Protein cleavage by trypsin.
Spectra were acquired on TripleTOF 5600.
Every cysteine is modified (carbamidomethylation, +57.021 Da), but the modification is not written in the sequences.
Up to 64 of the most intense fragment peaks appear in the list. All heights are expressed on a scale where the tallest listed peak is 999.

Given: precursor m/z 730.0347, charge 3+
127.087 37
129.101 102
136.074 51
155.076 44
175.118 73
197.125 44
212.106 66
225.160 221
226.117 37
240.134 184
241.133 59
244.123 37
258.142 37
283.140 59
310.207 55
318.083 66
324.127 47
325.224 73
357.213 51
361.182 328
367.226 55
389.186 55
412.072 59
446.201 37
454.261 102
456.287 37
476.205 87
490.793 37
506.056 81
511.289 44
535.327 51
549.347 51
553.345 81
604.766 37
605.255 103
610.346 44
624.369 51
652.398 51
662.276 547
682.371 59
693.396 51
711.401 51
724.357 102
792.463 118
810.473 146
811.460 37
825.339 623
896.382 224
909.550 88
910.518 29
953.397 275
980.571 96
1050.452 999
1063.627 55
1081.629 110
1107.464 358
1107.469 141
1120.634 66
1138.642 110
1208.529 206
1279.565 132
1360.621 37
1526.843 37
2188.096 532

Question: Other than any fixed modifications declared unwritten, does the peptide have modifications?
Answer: No, none.

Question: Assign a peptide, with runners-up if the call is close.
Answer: EKPVIGSVVATGPGAYGEDGER
Confidence: 99%
Runners-up: n/a

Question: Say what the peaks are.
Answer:
y10	1050.452
y7	825.339
y6	662.276
p	2188.096
y3	361.182
y9	953.397
y8	896.382
y12	1208.529
b2-H2O	240.134
b8	810.473
y11	1107.469
y13	1279.565
b8-H2O	792.463
b11	1081.629
b12	1138.642
y5	605.255
p-NH3³⁺	724.357
b4	454.261
b10	980.571
b9	909.550
y4	476.205
int KPV	325.224
y1	175.118
b12-H2O	1120.634
int GPGA	283.140
b15²⁺	682.371
b11-H2O	1063.627
imm. Y	136.074
int VIGS	357.213
b5-H2O	549.347
b6	624.369
b7-H2O	693.396
b7	711.401
y12²⁺	604.766
y14-H2O	1360.621
int PGA	226.117
b2	258.142
int PGAYG	446.201
b10²⁺	490.793
b16	1526.843

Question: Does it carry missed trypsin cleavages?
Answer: None present.

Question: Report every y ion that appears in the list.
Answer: y1, y3, y4, y5, y6, y7, y8, y9, y10, y11, y12 and y13.

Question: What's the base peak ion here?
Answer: The peak at m/z 1050.452 is y10: the last 10 residues (PGAYGEDGER), charge 1+.

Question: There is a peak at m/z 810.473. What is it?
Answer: You are looking at b8 at m/z 810.473, which corresponds to the first 8 residues (EKPVIGSV), charge 1+.